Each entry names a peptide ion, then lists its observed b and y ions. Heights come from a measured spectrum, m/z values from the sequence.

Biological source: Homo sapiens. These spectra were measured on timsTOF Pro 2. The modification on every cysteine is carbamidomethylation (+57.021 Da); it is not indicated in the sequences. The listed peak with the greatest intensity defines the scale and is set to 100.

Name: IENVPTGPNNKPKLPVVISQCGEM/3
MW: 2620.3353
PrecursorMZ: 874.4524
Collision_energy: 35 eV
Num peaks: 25
357.177 45 b3
456.245 100 b4
496.153 51 y4
624.212 34 y5
654.346 49 b6
711.244 55 y6
711.367 39 b7
729.378 10 y13 2+
751.920 56 b14 2+
824.328 30 y7
849.981 40 b16 2+
899.515 27 b17 2+
923.396 40 y8
956.057 67 b18 2+
984.506 26 y18 2+
999.573 14 b19 2+
1063.602 63 b20 2+
1083.556 62 y20 2+
1133.090 33 y21 2+
1143.617 51 b21 2+
1172.128 37 b22 2+
1190.112 20 y22 2+
1236.649 28 b23 2+
1261.654 36 b12
1457.749 23 y13

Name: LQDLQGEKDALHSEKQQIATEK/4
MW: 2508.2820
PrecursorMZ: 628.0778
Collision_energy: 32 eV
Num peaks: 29
242.150 45 b2
276.155 59 y2
357.177 42 b3
377.203 26 y3
409.224 62 y7 2+
448.240 51 y4
470.261 32 b4
537.793 57 y9 2+
561.324 43 y5
581.309 74 y10 2+
598.320 38 b5
649.839 100 y11 2+
655.341 30 b6
689.383 40 y6
718.362 80 b13 2+
741.899 37 y13 2+
784.384 33 b7
799.413 67 y14 2+
817.441 35 y7
846.931 42 b15 2+
863.460 46 y15 2+
912.479 40 b8
945.536 33 y8
956.492 28 y17 2+
974.990 19 b17 2+
1074.579 31 y9
1134.577 29 y20 2+
1211.627 15 b11
1298.670 34 y11

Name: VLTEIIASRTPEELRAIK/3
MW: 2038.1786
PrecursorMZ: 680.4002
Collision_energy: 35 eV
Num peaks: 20
314.207 52 b3
443.250 67 b4
556.334 44 b5
600.419 28 y5
650.373 33 y11 2+
669.418 49 b6
685.891 42 y12 2+
729.462 56 y6
742.433 69 y13 2+
798.975 64 y14 2+
827.487 30 b8
854.983 37 b15 2+
863.497 85 y15 2+
890.502 33 b16 2+
914.020 100 y16 2+
947.044 52 b17 2+
955.557 16 y8
970.562 30 y17 2+
1056.605 42 y9
1439.774 43 b13

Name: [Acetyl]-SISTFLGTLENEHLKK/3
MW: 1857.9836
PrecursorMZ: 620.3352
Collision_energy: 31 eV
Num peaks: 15
243.134 28 b2
275.208 34 y2
449.243 23 y7 2+
505.785 28 y8 2+
556.309 28 y9 2+
641.362 28 y11 2+
736.357 16 b13 2+
748.388 23 b7
765.420 30 y13 2+
768.436 20 y6
808.936 100 y14 2+
849.435 16 b8
897.479 20 y7
1010.563 33 y8
1111.611 24 y9

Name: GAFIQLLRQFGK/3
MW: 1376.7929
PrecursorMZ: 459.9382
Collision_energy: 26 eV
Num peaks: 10
351.203 98 y3
431.269 100 y7 2+
495.298 95 y8 2+
551.840 97 y9 2+
625.374 81 y10 2+
630.361 72 b6
635.362 94 y5
748.446 36 y6
861.531 57 y7
989.589 48 y8

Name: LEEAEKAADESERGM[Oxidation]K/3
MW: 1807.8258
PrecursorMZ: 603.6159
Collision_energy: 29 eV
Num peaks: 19
362.176 94 y6 2+
372.177 68 b3
426.698 100 y7 2+
443.214 51 b4
484.211 62 y8 2+
555.248 90 y10 2+
619.296 80 y11 2+
683.817 35 y12 2+
719.336 29 y13 2+
723.345 27 y6
729.839 45 b13 2+
783.857 45 y14 2+
831.867 20 b15 2+
848.378 61 y15 2+
957.452 34 b9
967.415 65 y8
1038.452 29 y9
1109.489 57 y10
1237.584 47 y11

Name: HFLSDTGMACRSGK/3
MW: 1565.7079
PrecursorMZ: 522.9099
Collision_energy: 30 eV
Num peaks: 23
285.135 25 b2
291.166 42 y3
339.671 53 y6 2+
398.219 34 b3
405.191 48 y7 2+
433.702 79 y8 2+
447.267 17 y4
484.226 25 y9 2+
485.251 26 b4
585.255 73 y11 2+
600.278 60 b5
607.298 33 y5
641.798 24 y12 2+
678.335 100 y6
682.298 20 b12 2+
715.332 31 y13 2+
758.347 57 b7
809.376 35 y7
866.397 26 y8
889.387 25 b8
967.445 49 y9
1082.472 17 y10
1169.504 19 y11